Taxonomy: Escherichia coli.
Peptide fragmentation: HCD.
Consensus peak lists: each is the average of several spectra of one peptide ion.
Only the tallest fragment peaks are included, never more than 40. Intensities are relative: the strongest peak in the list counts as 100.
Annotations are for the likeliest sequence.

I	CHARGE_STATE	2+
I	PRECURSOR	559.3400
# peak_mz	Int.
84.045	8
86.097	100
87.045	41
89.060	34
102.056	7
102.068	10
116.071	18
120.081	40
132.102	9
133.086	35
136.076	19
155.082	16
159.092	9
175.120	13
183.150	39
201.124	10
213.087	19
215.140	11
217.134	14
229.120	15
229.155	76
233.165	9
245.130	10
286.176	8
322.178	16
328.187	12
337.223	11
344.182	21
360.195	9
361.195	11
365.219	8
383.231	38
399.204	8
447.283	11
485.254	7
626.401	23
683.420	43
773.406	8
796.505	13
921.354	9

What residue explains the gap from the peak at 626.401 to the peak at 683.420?
They sit 57.019 apart, and that matches glycine (G) (residue mass 57.021).

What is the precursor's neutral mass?
A neutral mass of 1116.665 Da follows from (m/z − 1.00728) × 2.

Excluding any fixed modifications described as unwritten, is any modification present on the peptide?
Yes. To be listed: cyclisation to pyroglutamate on Q1.

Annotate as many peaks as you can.
y1 (175.12) | y6 (626.40) | y7 (683.42) | y8 (796.51) | y9^2+ (447.28) | b3 (322.18) | a1 (84.05) | int(PLGP) (365.22) | imm L/I (86.10)

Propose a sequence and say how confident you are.
Q(pyro)LPLGPALLGR
Confidence in the match: 0.99
Runners-up: nothing close

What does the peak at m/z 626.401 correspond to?
The peak at m/z 626.401 is assigned to y6, which represents the last 6 residues (PALLGR), charge 1+.